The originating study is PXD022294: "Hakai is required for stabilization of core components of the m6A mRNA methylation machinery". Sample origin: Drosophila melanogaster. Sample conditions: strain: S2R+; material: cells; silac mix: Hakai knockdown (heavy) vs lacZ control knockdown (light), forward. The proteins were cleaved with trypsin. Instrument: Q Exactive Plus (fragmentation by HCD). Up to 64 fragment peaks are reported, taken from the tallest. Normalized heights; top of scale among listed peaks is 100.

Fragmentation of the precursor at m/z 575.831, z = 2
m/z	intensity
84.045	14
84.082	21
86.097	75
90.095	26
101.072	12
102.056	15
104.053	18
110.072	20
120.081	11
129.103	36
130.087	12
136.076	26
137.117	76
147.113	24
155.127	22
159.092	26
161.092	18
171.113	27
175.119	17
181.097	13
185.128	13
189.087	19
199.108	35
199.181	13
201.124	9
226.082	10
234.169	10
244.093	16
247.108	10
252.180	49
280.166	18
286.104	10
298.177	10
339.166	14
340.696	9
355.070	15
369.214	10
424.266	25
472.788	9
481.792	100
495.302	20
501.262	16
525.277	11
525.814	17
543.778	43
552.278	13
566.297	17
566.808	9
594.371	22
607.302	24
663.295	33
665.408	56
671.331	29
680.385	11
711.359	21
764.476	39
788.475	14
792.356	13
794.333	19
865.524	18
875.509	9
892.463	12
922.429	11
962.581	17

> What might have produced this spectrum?
TSPTVAVAPTAK[Label:13C(6)15N(2)]
Chance of being right: 99%
Not ruled out: none found

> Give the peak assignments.
137.12: y1-H2O
155.13: y1
161.09: a2
189.09: b2
280.17: internal PTV-H2O
298.18: internal PTV
369.21: internal PTVA
424.27: y4
472.79: y10-H2O²⁺
481.79: y10²⁺
495.30: y5
594.37: y6
665.41: y7
764.48: y8
865.52: y9
962.58: y10

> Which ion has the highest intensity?
Assignment for m/z 481.792: y10²⁺, i.e. the last 10 residues (PTVAVAPTAK), charge 2+.

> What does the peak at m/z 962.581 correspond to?
Ion: y10. m/z: 962.581. Corresponds to the last 10 residues (PTVAVAPTAK), charge 1+.

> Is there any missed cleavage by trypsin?
None were missed.

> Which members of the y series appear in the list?
y1, y4, y5, y6, y7, y8, y9 and y10.